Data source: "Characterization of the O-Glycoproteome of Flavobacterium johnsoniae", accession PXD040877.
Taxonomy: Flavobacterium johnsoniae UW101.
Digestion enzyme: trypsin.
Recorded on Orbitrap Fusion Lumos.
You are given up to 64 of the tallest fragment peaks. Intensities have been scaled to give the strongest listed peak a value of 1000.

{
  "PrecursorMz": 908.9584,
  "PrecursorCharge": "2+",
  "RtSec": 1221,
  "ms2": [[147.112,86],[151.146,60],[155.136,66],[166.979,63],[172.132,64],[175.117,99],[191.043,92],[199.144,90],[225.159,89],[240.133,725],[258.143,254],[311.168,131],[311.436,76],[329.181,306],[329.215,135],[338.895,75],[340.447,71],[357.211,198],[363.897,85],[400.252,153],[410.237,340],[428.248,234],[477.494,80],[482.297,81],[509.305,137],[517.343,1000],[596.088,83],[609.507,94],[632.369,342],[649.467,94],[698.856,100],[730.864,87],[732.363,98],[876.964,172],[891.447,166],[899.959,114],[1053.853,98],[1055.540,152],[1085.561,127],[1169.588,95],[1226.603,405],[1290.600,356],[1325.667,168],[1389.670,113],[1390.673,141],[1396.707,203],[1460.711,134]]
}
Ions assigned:
* 147.11 = y1+ +K
* 732.36 = y6+
* 1290.60 = y12+
* 1389.67 = y13+ +V
* 1460.71 = y14+ +A
* 730.86 = y14++
* 258.14 = b3+ +GTV
* 357.21 = b4+ +V
* 428.25 = b5+ +A
* 329.22 = y3-H2O+
* 1055.54 = y10-CH4SO+
* 1169.59 = y11-CH4SO+
* 1226.60 = y12-CH4SO+
* 1325.67 = y13-CH4SO+
* 1396.71 = y14-CH4SO+
* 698.86 = y14-CH4SO++
* 240.13 = b3-H2O+
* 410.24 = b5-H2O+
* 509.31 = b6-H2O+
* 400.25 = a5+
* 876.96 = prec-CH4SO++
* 899.96 = prec-H2O++
* 1390.67 = y13+ M+1
Interpretation: GTVVAVGNGSKDHTM(+15.99)TVK
Probability: 0.90
Other candidates: none
Calculated mass: 1815.9149 Da
Share of listed intensity explained: 57%
Bond coverage: 6 of 17
Source protein: Co-chaperonin GroES (groES, A5FIT6)
Residues: 40-57
Taxon: Flavobacterium johnsoniae
Precursor neutral mass: 1815.902 Da
Order not fixed by the main ion series: G1-V3, G7-D12, H13-V17